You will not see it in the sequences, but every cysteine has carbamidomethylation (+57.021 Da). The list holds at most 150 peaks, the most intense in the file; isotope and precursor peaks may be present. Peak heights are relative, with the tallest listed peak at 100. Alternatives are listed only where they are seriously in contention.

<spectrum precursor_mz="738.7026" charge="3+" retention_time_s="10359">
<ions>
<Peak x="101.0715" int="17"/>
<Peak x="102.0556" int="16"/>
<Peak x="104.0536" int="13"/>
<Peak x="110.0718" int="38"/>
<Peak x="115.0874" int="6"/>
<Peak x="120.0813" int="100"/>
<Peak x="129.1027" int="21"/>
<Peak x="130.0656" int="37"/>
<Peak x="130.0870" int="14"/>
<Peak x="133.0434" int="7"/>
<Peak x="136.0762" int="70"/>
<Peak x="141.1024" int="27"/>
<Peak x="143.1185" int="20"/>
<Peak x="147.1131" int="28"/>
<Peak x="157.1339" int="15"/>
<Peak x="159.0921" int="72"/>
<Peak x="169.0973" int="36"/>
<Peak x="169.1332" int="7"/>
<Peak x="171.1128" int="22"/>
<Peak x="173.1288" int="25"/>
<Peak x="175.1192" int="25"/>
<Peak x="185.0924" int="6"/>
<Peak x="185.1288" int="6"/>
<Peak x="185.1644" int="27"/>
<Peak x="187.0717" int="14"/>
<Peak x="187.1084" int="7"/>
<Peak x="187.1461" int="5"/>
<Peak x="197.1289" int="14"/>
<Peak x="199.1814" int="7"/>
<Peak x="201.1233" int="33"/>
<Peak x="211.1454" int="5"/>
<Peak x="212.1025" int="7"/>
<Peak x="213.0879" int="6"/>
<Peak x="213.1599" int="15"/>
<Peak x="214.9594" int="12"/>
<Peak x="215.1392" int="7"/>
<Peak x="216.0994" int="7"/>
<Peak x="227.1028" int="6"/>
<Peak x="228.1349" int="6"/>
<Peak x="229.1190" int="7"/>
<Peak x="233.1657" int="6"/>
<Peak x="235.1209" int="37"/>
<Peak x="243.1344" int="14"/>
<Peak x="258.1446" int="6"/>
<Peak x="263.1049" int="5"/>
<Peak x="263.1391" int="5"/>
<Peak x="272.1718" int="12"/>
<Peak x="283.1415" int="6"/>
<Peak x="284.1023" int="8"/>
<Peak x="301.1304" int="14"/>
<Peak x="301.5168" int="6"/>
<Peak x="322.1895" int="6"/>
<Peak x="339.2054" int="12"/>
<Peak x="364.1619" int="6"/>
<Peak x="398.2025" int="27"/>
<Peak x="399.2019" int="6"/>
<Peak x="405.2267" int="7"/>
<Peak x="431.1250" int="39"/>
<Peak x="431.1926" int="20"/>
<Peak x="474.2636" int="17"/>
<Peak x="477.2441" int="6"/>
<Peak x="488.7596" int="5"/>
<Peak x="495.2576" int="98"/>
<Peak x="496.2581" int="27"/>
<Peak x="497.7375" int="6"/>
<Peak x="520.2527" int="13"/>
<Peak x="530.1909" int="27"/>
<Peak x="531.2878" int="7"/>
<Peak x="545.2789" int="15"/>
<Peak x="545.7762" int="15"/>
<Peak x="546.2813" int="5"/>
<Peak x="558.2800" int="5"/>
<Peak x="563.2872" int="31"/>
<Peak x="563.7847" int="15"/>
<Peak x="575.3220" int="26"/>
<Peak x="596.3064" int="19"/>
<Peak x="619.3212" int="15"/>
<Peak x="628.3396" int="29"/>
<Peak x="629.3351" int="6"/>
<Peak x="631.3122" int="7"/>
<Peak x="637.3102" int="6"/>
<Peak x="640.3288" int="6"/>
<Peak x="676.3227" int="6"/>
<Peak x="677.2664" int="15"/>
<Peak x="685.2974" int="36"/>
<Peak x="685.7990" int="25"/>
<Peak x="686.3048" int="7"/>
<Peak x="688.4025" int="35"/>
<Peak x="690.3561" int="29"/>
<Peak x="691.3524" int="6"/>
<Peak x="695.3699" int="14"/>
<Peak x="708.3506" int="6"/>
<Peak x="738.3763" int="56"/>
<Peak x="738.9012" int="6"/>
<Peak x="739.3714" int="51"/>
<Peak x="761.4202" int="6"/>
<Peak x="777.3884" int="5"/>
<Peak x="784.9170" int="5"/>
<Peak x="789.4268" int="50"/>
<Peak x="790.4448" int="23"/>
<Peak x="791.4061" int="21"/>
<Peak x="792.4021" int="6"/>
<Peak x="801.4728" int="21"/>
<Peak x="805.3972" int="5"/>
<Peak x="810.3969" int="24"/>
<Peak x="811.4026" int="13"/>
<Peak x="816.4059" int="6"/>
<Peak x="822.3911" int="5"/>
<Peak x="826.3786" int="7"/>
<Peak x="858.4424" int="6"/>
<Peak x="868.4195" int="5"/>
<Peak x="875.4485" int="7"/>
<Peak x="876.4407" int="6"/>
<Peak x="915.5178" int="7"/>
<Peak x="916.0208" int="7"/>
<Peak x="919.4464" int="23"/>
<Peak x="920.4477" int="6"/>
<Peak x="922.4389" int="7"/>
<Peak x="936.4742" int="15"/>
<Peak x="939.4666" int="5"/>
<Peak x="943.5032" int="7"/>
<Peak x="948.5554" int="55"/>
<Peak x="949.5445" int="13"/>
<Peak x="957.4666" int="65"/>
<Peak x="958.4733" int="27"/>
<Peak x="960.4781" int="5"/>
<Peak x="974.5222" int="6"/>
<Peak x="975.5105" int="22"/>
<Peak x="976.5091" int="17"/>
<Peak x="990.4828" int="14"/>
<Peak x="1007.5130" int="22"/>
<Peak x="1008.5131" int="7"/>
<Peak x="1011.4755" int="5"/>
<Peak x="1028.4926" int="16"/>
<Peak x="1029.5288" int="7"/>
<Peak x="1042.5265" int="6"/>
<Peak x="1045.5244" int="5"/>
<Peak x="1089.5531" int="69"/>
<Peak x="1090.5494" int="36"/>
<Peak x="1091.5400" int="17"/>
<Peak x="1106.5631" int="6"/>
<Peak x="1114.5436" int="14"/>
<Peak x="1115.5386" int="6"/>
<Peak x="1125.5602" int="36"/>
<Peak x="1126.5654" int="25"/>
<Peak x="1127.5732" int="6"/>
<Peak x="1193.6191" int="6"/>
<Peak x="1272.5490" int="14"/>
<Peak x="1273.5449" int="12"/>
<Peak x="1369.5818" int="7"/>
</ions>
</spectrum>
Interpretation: VAPHGIDVWNPAFDVTPHEL, probability 99%
PTMs: none
Elemental formula: C103H148N26O29
Share of listed intensity explained: 43%
Protein match: Methylthioribose-1-phosphate isomerase (MRI1, A0A8V0XJU7)
Residues: 327-346
Peak annotations: 120.0813 -> immonium F; 495.2576 -> y4; 159.0921 -> immonium W; 1089.5531 -> b10; 957.4666 -> y8; 789.4268 -> b8; 110.0718 -> immonium H; 1125.5602 -> y10; 1090.5494 -> b10+i; 563.2872 -> y10²⁺; 690.3561 -> b7; 398.2025 -> y3; 958.4733 -> y8+i; 496.2581 -> y4+i; 575.3220 -> b6; 1126.5654 -> y10+i; 810.3969 -> y7; 975.5105 -> b9; 171.1128 -> b2; 431.1926 -> int. PAFD; 143.1185 -> a2; 596.3064 -> y5; 976.5091 -> b9+i; 1028.4926 -> y9; 102.0556 -> immonium E; 545.2789 -> b10²⁺; 545.7762 -> b10²⁺+i; 619.3212 -> int. PHGIDV; 563.7847 -> y10²⁺+i; 695.3699 -> y6; 243.1344 -> y2-H2O; 520.2527 -> int. PHGID; 811.4026 -> y7+i; 631.3122 -> int. PAFDVT; 405.2267 -> b4; 477.2441 -> y4-H2O; 1127.5732 -> y10+2i; 364.1619 -> int. PHE; 399.2019 -> y3+i; 629.3351 -> b12²⁺; 283.1415 -> int. NPA; 546.2813 -> b10²⁺+2i; 939.4666 -> y8-H2O; 868.4195 -> y15-NH3²⁺

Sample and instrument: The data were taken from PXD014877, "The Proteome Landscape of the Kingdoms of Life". Experimental condition: organism: Gallus gallus; fraction: high-pH fraction 7. For digestion, trypsin was used. Peptides were fragmented with HCD and the spectra were recorded on Q Exactive.